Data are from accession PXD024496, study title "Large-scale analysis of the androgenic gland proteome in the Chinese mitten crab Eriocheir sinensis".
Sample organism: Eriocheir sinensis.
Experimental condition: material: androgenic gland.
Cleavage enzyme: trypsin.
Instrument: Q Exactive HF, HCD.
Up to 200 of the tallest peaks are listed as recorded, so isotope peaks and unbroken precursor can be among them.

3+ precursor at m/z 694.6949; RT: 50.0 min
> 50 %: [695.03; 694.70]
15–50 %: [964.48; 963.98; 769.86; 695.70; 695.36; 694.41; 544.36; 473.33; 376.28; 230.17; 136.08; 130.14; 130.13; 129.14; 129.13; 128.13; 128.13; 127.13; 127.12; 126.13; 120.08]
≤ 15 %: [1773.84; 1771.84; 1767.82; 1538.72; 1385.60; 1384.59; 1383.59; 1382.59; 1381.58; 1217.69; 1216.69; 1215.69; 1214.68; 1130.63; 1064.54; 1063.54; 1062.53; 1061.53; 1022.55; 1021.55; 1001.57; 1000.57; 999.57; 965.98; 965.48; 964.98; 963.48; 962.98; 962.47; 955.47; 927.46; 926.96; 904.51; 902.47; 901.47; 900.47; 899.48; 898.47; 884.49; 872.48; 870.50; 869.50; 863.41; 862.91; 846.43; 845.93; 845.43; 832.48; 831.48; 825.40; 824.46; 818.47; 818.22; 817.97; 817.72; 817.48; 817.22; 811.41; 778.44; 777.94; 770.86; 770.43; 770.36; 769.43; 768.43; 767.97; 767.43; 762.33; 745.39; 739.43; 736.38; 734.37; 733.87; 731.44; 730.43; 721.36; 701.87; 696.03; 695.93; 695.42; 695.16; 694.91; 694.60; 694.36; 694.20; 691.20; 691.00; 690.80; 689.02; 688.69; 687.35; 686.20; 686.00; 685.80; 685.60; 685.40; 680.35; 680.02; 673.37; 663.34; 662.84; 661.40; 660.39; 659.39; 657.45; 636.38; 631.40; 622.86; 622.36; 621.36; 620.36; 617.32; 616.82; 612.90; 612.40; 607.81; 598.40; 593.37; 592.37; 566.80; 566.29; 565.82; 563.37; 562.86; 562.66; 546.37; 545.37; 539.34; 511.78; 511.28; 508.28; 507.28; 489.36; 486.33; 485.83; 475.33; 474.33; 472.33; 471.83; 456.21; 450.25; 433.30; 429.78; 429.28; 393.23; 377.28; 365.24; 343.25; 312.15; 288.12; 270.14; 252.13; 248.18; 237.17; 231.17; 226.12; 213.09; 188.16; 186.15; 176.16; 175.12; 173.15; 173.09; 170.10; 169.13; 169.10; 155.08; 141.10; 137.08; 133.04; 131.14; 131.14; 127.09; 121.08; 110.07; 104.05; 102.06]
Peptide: no peptide assigned
Neutral mass: 2081.063 Da